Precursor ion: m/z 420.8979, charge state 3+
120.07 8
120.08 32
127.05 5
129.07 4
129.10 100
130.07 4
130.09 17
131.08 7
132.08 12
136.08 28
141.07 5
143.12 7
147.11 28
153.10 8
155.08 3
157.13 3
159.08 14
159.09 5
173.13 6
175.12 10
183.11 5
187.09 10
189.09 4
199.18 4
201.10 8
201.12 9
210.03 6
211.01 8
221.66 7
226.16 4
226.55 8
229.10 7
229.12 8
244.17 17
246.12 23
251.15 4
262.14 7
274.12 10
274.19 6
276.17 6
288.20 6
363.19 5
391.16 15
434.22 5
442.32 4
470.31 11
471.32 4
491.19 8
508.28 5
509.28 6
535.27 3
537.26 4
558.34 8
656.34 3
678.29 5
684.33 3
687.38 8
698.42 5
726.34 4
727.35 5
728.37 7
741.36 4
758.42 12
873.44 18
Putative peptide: LRTVLDEATDK (highly likely, 90%)
Modifications: none
Elemental formula: C53H93N15O20
Error: -0.2 ppm
Backbone bonds with an ion: 7 of 10
From protein: Membrane protease subunit, stomatin/prohibitin (Ferpe_0943, H9UC10)
Protein's organism: Fervidobacterium pennivorans
Observed mass: 1259.672 Da
Fragment ions: 147.11 y1 | 262.14 y2 | 363.19 y3 | 434.22 y4 | 678.29 y6 | 470.31 b4 | 698.42 b6 | 129.10 y1-H2O | 130.09 y1-NH3 | 442.32 a4
Probable second peptide in the scan: SWIDAETRPGK, 3+, precursor 420.55. Ions: 274.12 b2 | 558.34 y5 | 687.38 y6 | 758.42 y7 | 873.44 y8

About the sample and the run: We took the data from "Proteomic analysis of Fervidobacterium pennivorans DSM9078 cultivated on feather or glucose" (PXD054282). This sample is of Fervidobacterium pennivorans DSM 9078 origin. Sample details: strain: DSM 9078; genome: CP003260. Digestion enzyme: trypsin. The instrument in this experiment was Orbitrap Exploris 480.